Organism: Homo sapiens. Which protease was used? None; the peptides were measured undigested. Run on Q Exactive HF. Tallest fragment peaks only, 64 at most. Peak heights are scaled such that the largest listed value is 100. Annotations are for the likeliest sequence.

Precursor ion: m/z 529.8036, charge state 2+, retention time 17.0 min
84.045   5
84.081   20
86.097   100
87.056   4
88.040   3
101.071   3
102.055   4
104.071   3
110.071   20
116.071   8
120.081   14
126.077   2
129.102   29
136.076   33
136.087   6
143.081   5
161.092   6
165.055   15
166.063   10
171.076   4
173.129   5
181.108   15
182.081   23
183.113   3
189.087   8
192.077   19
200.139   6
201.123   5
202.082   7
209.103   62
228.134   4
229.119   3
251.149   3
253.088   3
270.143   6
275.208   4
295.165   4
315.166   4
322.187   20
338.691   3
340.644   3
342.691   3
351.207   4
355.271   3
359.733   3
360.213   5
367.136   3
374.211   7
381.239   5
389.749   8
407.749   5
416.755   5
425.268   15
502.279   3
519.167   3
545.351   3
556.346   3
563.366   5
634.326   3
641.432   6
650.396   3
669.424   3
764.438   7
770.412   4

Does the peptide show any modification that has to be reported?
Negative.

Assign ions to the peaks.
| m/z | ion |
|---|---|
| 84.081 | K-NH3 immonium |
| 86.097 | L/I immonium |
| 87.056 | N immonium |
| 110.071 | H immonium |
| 136.076 | Y immonium |
| 173.129 | int(LS-CO) |
| 181.108 | a2 |
| 182.081 | y1 |
| 183.113 | int(LS-H2O) |
| 200.139 | int(NL-CO) |
| 201.123 | int(LS) |
| 202.082 | int(SN) |
| 209.103 | b2 |
| 228.134 | int(NL) |
| 251.149 | int(HI) |
| 295.165 | y2 |
| 315.166 | int(LSN) |
| 322.187 | b3 |
| 355.271 | int(IKL) |
| 360.213 | y6-H2O++ |
| 374.211 | b7-NH3++ |
| 416.755 | y7-H2O++ |
| 545.351 | b5-H2O |
| 563.366 | b5 |
| 650.396 | b6 |
| 764.438 | b7 |

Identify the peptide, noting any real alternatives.
AHIKLSNLY
Certainty: very strong, 99%

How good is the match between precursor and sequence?
The error is +0.6 ppm relative to the theoretical m/z of 529.8033.

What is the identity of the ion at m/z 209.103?
m/z 209.103 is assigned as b2, that is, the first 2 residues (AH), charge 1+.